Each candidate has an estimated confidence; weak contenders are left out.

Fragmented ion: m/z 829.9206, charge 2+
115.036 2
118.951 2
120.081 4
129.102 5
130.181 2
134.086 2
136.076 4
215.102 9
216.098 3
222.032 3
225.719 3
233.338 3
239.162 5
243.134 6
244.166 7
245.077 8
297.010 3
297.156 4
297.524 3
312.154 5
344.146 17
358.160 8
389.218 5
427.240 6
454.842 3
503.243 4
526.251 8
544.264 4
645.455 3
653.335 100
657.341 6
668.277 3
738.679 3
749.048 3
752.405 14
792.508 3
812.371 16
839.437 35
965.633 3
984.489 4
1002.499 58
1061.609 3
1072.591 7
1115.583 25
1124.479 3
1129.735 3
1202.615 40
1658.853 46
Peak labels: 427.240 -> y4, 653.335 -> y6, 752.405 -> y7, 839.437 -> y8, 1002.499 -> y9, 1115.583 -> y10, 1202.615 -> y11, 215.102 -> b2, 344.146 -> b3, 544.264 -> b5, 657.341 -> b6, 984.489 -> y9-18, 526.251 -> b5-18, 216.098 -> internal QS, 243.134 -> internal EL, 245.077 -> internal DE, 358.160 -> internal DEL, 136.076 -> immonium Y
Putative peptide: VDELSLYSVPEGQSK[Label:13C(6)15N(2)]
P(correct): 0.99
Modifications: a heavy SILAC label on K15
Elemental formula: C66[13C]6H115N15[15N]2O27
Monoisotopic mass: 1657.8290 Da
Mass error: -1.4 ppm
Measured neutral mass: 1657.827 Da
Residues whose order the peaks leave open: V1-D2, P10-E11, G12-K15

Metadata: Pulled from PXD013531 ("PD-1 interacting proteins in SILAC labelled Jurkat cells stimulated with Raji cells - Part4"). Sample source (organism): Homo sapiens. Experimental condition: strain: Jurkat T cells with heavy-labelled Raji B cells; material: PD-1-OST affinity-purified complexes from cell lysate; extract: Strep-Tactin affinity purification. Proteins were digested with trypsin. Acquisition was done on Orbitrap Fusion Lumos. The software merged each recognised isotope cluster into one peak at charge 1.